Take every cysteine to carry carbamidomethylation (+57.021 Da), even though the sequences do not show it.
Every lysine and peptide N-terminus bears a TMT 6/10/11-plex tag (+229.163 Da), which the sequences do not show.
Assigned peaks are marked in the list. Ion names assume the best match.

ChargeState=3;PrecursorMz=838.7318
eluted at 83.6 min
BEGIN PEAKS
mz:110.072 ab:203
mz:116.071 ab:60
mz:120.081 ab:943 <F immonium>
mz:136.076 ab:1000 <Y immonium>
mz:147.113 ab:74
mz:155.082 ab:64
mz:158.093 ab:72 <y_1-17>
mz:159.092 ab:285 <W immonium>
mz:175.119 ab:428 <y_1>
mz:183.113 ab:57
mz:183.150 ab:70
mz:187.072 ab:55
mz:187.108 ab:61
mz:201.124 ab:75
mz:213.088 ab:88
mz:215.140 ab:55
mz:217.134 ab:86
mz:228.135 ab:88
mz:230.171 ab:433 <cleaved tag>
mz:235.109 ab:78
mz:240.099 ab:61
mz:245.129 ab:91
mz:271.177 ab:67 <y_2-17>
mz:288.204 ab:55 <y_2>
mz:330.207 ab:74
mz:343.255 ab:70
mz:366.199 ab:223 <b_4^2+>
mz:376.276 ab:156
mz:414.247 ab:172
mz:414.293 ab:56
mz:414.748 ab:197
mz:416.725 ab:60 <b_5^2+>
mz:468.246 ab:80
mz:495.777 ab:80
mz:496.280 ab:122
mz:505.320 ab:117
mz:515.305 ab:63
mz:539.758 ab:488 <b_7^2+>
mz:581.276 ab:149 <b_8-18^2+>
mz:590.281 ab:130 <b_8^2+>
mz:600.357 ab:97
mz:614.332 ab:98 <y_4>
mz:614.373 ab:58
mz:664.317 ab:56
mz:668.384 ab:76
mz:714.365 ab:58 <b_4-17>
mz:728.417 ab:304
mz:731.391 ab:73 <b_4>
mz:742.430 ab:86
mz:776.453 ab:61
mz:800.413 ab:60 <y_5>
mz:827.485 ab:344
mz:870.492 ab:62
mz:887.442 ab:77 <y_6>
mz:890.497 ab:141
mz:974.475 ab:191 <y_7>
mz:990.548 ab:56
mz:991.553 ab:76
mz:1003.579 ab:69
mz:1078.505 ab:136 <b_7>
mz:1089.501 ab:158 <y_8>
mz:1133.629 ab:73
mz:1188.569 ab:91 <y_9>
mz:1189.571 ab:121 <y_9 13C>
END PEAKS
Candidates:
- RETDTMDTFVDSSWYYLR (0.99)
Modified residues: only the fixed ones
Organism: Drosophila melanogaster
Neutral mass: 2513.174 Da

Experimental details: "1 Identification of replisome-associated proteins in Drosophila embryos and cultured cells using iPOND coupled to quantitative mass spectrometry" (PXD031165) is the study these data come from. Sample from Drosophila melanogaster. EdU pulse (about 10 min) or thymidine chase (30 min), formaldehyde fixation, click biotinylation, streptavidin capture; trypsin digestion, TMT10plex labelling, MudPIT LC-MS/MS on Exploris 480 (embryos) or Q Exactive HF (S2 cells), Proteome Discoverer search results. Conditions of this sample: extract: iPOND streptavidin pull-down of EdU-labelled nascent chromatin; multiplexed conditions: EdU pulse and thymidine chase replicates. Digestion: trypsin. The fragmentation method was HCD.